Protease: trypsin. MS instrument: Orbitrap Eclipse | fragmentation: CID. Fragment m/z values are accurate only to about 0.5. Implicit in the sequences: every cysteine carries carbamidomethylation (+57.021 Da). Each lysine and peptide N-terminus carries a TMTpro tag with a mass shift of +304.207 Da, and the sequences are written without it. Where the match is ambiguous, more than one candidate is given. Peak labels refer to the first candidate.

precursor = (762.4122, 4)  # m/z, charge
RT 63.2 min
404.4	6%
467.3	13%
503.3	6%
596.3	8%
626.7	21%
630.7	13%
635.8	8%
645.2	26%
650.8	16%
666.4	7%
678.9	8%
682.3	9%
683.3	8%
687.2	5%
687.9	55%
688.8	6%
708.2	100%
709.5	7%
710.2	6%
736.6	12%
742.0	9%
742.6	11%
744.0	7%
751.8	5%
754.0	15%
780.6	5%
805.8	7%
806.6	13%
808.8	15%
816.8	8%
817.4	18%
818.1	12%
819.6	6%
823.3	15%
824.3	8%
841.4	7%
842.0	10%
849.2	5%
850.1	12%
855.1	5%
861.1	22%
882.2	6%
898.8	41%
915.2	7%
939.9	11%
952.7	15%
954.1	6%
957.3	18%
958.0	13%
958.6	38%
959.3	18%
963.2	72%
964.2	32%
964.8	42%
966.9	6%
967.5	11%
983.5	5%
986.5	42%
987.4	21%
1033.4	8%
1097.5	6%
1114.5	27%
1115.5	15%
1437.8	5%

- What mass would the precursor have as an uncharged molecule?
  By the relation M = (m/z − 1.00728) × 4, M is 3045.620 Da.

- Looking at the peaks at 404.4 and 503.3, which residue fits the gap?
  Subtraction gives 98.9, which matches the residue mass of valine (V) (99.1).

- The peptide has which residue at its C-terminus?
  Arginine, symbol R.

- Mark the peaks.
  467.3 -> y3, 596.3 -> y4, 709.5 -> y5, 823.3 -> y6, 986.5 -> y7, 1114.5 -> y8, 816.8 -> y13(2+), 1033.4 -> y14(2+), 404.4 -> b1, 503.3 -> b2, 819.6 -> b5, 708.2 -> b7(2+), 842.0 -> b10(2+), 898.8 -> b11(2+), 967.5 -> b12(2+), 645.2 -> b12(3+), 687.9 -> b13(3+), 818.1 -> b16(3+), 861.1 -> b17(3+), 1097.5 -> y8-NH3, 824.3 -> y6 isotope, 987.4 -> y7 isotope, 1115.5 -> y8 isotope

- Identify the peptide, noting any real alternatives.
  VVTTNYKPVANHQYNIEYER
Estimated confidence: 99%

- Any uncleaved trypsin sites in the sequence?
  None were missed.